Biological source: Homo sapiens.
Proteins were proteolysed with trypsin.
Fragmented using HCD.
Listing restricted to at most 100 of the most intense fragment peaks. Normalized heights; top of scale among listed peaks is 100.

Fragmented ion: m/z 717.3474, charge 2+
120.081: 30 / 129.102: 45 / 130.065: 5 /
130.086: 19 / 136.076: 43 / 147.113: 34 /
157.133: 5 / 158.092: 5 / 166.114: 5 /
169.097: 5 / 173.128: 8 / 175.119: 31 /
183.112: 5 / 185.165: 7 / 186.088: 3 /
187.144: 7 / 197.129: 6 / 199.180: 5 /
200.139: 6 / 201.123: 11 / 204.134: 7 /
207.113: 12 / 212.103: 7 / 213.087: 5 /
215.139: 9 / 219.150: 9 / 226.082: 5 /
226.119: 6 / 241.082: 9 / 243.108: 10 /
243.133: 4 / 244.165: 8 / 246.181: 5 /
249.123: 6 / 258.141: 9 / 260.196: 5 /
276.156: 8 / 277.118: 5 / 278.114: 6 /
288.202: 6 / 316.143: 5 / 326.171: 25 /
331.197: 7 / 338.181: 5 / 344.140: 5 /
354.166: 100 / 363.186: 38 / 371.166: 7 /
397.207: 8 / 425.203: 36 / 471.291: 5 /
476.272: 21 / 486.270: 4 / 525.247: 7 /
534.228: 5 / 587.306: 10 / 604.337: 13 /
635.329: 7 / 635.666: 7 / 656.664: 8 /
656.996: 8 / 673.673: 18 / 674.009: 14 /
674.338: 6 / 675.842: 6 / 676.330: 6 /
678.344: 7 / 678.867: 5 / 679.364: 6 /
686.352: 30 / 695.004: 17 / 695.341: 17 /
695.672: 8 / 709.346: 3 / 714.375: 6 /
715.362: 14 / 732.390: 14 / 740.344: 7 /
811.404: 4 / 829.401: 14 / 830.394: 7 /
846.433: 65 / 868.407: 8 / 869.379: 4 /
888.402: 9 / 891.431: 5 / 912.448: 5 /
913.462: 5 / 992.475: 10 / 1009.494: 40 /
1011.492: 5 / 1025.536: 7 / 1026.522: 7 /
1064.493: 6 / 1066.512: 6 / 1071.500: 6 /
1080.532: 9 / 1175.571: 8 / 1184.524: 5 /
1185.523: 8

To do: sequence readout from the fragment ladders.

Precursor m/z = 717.3474, charge = 2+, neutral mass = 1432.680 Da.

y-ion ladder, read starting at the C-terminus, from H2O plus a proton (19.018):
y1 147.113: +128.095 = K
y2 276.156: +129.043 = E
y3 363.186: +87.030 = S
y4 476.272: +113.086 = L/I
y6 732.390: +256.118 = a mass that would fit Q + Q
y7 846.433: +114.043 = N
y8 1009.494: +163.061 = Y
y9 1080.532: +71.038 = A
Delta (MH+ - last y): 353.16 = a gap that this step does not resolve

b series read N-terminus first; origin at a proton (1.007):
b 241.082: +240.075 = a gap that this step does not resolve
b 354.166: +113.084 = L/I
b 425.203: +71.037 = A

Together the steps give <gap 240.075>LAYN<gap 256.118>LSEK, with each open stretch written as its mass. Any L could be I.

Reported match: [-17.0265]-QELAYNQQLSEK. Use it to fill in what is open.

240.075: [-17.0265]-QE, 240.075 by calculation
256.118: QQ, 256.117 by calculation
Peptide mass: 1432.683 Da (calculated).

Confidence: confident
Assignments: 129.102 = y1-H2O; 130.086 = y1-NH3; 136.076 = imm Y; 147.113 = y1; 173.128 = int. LS-CO; 183.112 = int. LS-H2O; 201.123 = int. LS; 213.087 = a2; 215.139 = int. EL-CO; 241.082 = b2; 243.108 = int. NQ; 243.133 = int. EL; 276.156 = y2; 278.114 = int. YN; 326.171 = a3; 354.166 = b3; 363.186 = y3; 371.166 = int. NQQ; 397.207 = a4; 425.203 = b4; 476.272 = y4; 534.228 = int. YNQQ; 587.306 = y5-NH3; 714.375 = y6-H2O; 715.362 = y6-NH3; 732.390 = y6; 829.401 = y7-NH3; 846.433 = y7; 992.475 = y8-NH3; 1009.494 = y8; 1080.532 = y9